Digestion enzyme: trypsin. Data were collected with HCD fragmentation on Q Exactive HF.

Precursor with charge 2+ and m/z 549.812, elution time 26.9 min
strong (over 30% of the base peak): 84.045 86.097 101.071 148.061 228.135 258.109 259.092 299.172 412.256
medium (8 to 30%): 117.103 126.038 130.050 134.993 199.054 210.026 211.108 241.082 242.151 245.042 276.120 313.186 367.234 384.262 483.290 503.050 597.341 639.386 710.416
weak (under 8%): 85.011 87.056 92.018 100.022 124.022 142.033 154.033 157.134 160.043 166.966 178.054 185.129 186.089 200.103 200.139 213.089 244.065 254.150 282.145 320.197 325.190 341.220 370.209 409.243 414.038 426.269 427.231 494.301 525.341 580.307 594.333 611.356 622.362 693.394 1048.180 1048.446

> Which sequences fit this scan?
- VQAIINALQE [very high, 99%]

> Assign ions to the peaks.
{"84.045": "immonium E-H2O", "86.097": "immonium L/I", "87.056": "immonium N", "101.071": "immonium Q", "130.050": "y1-H2O", "148.061": "y1", "157.134": "int AI-CO", "185.129": "int AI", "186.089": "int NA", "200.103": "int QA", "200.139": "a2", "211.108": "b2-NH3", "228.135": "b2", "242.151": "int LQ", "258.109": "y2-H2O", "259.092": "y2-NH3", "276.120": "y2", "282.145": "b3-NH3", "299.172": "b3", "313.186": "int QAI", "341.220": "int IIN", "384.262": "a4", "412.256": "b4", "427.231": "int NALQ", "525.341": "b5", "622.362": "b6-NH3", "639.386": "b6", "693.394": "b7-NH3", "710.416": "b7"}